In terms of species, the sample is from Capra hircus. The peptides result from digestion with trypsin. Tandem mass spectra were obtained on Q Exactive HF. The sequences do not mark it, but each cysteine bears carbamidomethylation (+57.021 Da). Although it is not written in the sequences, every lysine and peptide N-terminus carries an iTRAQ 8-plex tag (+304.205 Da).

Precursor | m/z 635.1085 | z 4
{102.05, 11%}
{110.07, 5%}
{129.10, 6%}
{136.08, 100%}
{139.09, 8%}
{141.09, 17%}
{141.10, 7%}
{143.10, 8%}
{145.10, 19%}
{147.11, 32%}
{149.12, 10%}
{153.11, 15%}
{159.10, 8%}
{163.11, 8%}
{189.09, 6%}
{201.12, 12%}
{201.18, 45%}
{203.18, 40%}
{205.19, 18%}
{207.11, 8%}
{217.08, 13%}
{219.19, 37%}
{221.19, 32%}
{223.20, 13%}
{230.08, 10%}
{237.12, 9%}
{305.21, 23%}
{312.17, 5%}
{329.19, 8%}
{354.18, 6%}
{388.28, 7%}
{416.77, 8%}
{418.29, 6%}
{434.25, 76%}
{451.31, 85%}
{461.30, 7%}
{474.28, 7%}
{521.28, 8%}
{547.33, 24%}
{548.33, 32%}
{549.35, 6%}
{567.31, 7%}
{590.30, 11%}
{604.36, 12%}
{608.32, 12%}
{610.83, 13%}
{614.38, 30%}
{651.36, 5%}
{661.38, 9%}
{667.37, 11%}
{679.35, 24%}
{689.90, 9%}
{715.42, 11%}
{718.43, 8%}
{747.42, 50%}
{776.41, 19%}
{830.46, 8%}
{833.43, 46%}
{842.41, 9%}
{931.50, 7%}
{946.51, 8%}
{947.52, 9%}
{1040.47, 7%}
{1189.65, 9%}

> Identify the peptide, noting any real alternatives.
EIGGDGIKDITDTYK, 99%

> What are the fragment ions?
  136.08 imm. Y
  451.31 y1
  434.25 b1
  747.42 b9++
  833.43 b6
  548.33 int. KD
  614.38 y2
  547.33 b2
  776.41 b5
  217.08 int. TD
  604.36 b3
  102.05 imm. E
  715.42 y3
  230.08 int. GGD
  689.90 b8++
  947.52 b7 13C
  661.38 b4
  830.46 y4
  946.51 b7
  718.43 int. DGIK
  931.50 y5
  189.09 int. TD-CO